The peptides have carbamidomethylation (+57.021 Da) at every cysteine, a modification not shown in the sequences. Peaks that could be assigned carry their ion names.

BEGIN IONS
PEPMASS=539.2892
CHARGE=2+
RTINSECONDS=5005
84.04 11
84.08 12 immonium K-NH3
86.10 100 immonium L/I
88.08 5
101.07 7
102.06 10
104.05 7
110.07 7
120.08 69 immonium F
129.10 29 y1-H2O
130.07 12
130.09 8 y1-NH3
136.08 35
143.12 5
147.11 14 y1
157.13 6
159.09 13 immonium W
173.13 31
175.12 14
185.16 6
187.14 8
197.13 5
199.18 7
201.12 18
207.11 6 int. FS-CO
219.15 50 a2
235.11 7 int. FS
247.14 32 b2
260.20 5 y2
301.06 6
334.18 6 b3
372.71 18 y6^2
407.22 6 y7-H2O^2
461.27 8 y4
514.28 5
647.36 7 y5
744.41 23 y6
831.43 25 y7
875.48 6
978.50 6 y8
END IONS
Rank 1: VFSPWSNLK
Probability correct: 0.99
Runners-up: nothing close
Modified residues: none
Precursor error: -1.5 ppm
Matched intensity: 68%
Cleavages seen: 7 of 8
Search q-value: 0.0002

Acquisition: The proteins had been digested by trypsin.